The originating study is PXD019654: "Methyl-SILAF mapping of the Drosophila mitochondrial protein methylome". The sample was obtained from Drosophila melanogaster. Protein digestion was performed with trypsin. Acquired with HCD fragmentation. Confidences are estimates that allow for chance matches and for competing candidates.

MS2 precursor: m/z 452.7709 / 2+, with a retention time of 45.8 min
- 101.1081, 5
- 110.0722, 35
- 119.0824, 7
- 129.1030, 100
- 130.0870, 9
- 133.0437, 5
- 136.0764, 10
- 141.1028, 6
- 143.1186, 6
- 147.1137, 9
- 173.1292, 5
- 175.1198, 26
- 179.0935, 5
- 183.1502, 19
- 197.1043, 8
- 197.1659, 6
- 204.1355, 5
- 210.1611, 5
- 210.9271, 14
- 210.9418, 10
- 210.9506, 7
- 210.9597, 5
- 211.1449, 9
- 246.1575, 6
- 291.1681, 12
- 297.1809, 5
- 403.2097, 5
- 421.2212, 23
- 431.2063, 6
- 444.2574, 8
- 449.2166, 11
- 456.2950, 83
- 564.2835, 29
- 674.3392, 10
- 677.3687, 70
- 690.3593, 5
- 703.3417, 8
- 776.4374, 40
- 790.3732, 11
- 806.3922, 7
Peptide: KVILC[Carbamidomethyl]SGK - confident
Modified residues: carbamidomethylation on C5
Chemical formula: C39H73N11O11S
Calculated mass: 903.5212 Da
Share of listed intensity explained: 47%
Organism: Drosophila melanogaster
Interpreted peaks:
147.1137 → y1
204.1355 → y2
291.1681 → y3
564.2835 → y5
677.3687 → y6
776.4374 → y7
129.1030 → y1-H2O
130.0870 → y1-NH3
210.1611 → b2-H2O
211.1449 → b2-NH3
101.1081 → a1
444.2574 → p-NH3²⁺
133.0437 → imm. C(cam)